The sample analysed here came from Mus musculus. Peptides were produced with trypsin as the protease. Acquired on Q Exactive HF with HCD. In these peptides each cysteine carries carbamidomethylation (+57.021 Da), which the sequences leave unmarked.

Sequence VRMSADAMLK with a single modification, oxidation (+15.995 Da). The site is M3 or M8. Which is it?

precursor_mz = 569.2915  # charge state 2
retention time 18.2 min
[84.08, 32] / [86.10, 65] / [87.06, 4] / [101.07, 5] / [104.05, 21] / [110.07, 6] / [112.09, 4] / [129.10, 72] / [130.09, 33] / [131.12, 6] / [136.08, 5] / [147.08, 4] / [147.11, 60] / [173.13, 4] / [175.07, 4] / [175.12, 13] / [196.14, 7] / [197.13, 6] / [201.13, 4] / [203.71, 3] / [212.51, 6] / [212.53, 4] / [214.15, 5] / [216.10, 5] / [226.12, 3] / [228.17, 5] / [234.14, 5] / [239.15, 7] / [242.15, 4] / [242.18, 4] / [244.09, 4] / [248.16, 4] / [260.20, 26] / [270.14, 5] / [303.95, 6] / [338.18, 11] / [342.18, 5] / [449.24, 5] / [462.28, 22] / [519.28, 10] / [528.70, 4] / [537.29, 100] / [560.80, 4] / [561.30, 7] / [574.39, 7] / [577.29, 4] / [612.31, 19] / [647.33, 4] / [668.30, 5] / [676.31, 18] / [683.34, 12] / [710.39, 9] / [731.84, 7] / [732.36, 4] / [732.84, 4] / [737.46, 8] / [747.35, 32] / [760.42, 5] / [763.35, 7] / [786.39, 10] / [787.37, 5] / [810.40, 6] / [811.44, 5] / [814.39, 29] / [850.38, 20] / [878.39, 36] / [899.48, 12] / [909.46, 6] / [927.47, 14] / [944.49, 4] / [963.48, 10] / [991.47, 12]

Site assignment: M3 (VRM(ox)SADAMLK). Fits M3, not M8: y4 at 462.28, b6 at 676.31 and b7 at 747.35.

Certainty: confident
What each peak is: 537.29 parent-CH4SO²⁺, 129.10 y1-H2O, 86.10 Imm-L/I, 147.11 y1, 878.39 b8, 130.09 y1-NH3, 84.08 Imm-K-NH3, 747.35 b7, 814.39 b8-CH4SO, 260.20 y2, 462.28 y4, 104.05 Imm-M, 612.31 b6-CH4SO, 676.31 b6, 927.47 b9-CH4SO, 683.34 b7-CH4SO, 991.47 b9, 963.48 a9, 239.15 b2-NH3, 112.09 Imm-R-NH3, 242.18 y2-H2O